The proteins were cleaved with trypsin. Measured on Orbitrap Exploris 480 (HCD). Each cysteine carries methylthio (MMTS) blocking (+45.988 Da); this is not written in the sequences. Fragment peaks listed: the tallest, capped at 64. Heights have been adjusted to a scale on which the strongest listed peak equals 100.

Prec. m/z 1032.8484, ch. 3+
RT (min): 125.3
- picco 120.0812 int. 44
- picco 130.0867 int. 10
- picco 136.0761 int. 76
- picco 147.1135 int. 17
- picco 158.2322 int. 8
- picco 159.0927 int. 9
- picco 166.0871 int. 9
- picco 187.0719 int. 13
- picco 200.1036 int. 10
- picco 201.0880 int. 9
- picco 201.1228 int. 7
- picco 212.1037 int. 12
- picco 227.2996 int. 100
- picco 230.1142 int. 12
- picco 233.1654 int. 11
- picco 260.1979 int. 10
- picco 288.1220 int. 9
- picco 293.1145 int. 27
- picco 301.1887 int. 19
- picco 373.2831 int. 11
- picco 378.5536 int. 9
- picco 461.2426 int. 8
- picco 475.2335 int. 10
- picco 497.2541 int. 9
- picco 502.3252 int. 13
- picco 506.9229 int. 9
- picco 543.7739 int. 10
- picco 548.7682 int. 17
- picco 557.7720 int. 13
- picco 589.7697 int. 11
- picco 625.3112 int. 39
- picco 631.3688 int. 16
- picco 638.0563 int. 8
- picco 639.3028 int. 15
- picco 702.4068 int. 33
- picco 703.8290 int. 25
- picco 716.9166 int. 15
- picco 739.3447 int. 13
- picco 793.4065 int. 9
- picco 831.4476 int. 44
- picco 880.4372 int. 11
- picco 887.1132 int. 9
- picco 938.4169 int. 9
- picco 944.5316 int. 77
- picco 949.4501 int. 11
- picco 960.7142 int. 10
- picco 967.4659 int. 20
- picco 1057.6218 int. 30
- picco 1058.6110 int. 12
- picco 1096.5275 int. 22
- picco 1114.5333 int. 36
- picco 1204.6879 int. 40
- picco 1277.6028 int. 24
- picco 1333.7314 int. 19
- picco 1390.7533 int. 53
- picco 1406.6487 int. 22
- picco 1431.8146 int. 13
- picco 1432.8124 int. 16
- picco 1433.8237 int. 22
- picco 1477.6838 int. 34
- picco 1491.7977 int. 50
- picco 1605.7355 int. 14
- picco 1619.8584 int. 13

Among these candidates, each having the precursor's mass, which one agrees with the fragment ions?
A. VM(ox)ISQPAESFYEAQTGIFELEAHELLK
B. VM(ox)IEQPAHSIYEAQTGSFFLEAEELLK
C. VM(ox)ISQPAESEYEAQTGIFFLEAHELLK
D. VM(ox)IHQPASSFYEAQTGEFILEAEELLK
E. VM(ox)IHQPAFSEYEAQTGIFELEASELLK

Candidate D.

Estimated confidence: confident, 99%
Marked peaks: 120.0812 -> imm(F), 130.0867 -> y1-NH3, 136.0761 -> imm(Y), 147.1135 -> y1, 187.0719 -> int(GE), 200.1036 -> int(AQ), 201.0880 -> int(EA), 212.1037 -> int(QT-H2O), 230.1142 -> int(QT), 260.1979 -> y2, 288.1220 -> int(TGE), 293.1145 -> int(YE), 373.2831 -> y3, 475.2335 -> b9-H2O 2+, 497.2541 -> b4, 502.3252 -> y4, 548.7682 -> b10-H2O 2+, 557.7720 -> b10 2+, 625.3112 -> b5, 631.3688 -> y5, 639.3028 -> b11 2+, 702.4068 -> y6, 703.8290 -> b12 2+, 739.3447 -> b13 2+, 793.4065 -> b7, 831.4476 -> y7, 880.4372 -> b8, 938.4169 -> b17-NH3 2+, 944.5316 -> y8, 949.4501 -> b9-H2O, 967.4659 -> b9, 1057.6218 -> y9, 1096.5275 -> b10-H2O, 1114.5333 -> b10, 1204.6879 -> y10, 1277.6028 -> b11, 1333.7314 -> y11, 1390.7533 -> y12, 1406.6487 -> b12, 1477.6838 -> b13, 1491.7977 -> y13, 1605.7355 -> b14, 1619.8584 -> y14